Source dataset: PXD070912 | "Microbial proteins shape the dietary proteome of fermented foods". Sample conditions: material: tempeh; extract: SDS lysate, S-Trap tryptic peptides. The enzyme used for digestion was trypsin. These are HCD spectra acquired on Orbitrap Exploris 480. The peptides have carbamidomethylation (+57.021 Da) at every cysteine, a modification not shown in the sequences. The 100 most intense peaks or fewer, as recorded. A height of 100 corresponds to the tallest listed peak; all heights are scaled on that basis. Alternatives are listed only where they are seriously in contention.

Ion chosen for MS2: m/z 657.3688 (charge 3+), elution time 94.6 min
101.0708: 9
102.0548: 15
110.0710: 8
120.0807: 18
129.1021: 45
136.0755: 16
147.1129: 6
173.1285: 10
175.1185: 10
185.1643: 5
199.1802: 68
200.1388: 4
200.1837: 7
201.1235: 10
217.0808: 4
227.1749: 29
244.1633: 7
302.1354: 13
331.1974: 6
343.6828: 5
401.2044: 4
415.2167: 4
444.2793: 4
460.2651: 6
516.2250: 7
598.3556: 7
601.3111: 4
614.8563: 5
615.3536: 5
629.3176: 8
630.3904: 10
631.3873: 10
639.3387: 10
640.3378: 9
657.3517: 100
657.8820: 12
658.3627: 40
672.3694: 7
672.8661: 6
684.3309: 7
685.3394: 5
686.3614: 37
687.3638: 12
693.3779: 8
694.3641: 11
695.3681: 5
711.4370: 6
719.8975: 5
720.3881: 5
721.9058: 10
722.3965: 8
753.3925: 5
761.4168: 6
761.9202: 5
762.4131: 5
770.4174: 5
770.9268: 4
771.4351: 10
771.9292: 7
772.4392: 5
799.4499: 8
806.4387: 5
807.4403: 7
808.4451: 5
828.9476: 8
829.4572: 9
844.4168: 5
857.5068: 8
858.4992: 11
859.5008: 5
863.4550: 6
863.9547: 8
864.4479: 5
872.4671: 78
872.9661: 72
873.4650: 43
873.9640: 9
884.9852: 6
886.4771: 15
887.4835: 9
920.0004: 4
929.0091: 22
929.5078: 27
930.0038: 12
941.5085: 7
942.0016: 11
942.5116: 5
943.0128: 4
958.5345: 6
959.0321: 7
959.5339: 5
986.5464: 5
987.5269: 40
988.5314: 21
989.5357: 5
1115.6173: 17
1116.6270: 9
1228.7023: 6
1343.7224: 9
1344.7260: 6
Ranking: {"ILSDVVDLKTSLPEWVR": 0.99}
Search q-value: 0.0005
Neutral mass: 1969.085 Da
Explained peaks:
- y15(2+), 872.4671
- y15(2+)+i, 872.9661
- a2, 199.1802
- y15(2+)+2i, 873.4650
- y8, 987.5269
- y5, 686.3614
- b2, 227.1749
- y16(2+)+i, 929.5078
- y16(2+), 929.0091
- y8+i, 988.5314
- y9, 1115.6173
- y7, 886.4771
- Imm-E, 102.0548
- internal SDV, 302.1354
- y5+i, 687.3638
- y16(2+)+2i, 930.0038
- y13(2+), 771.4351
- y1, 175.1185
- y12(2+), 721.9058
- internal LS-CO, 173.1285
- internal LS, 201.1235
- y15(2+)+3i, 873.9640
- y11, 1343.7224
- y9+i, 1116.6270
- y7+i, 887.4835
- y14(2+), 828.9476
- y6, 799.4499
- y15-NH3(2+), 863.9547
- a2+i, 200.1837
- y11(2+), 672.3694
- y15-H2O(2+), 863.4550
- y3, 460.2651
- y10, 1228.7023
- y11+i, 1344.7260
- y11(2+)+i, 672.8661
- y10(2+), 614.8563
- y8+2i, 989.5357
- y5(2+), 343.6828
- y10(2+)+i, 615.3536
- y16-H2O(2+), 920.0004
- internal LSDV, 415.2167
- internal SDVV, 401.2044